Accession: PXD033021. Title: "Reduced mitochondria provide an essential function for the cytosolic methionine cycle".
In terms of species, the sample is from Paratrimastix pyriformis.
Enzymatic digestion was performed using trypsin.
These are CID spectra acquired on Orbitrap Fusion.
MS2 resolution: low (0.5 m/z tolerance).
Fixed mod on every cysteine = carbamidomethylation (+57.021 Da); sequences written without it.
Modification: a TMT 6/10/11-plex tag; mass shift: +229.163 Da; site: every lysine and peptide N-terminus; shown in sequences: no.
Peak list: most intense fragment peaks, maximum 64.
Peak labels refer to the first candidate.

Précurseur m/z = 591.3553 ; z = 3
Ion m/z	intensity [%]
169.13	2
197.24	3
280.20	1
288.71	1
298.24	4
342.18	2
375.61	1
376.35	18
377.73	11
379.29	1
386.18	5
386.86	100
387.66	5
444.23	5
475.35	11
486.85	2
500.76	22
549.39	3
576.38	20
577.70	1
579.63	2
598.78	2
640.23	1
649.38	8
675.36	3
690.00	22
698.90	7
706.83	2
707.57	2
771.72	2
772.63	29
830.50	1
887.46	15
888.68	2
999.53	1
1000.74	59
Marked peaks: 376.35 y1; 377.73 y5-H2O²⁺; 386.86 y5²⁺; 444.23 b5²⁺; 475.35 y2; 500.76 b6²⁺; 549.39 b7²⁺; 576.38 y3; 649.38 b9²⁺; 675.36 y4; 690.00 b10-H2O²⁺; 698.90 b10²⁺; 772.63 y5; 887.46 b5; 1000.74 b6
Possible peptides: {"VWEWGIPVTVK": "very high"}
Modifications: only the fixed ones
Elemental formula: C81[13C]8H136N16[15N]2O19
Calculated monoisotopic mass: 1771.0438 Da
Precursor mass error: +0.1 ppm
Bond coverage: 6 of 10
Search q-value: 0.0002
Source protein: Pre-mRNA-processing factor 17 (PAPYR_11508, A0ABQ8U971)
Measured neutral mass: 1771.044 Da
Order not shown by the fragments: V1-G5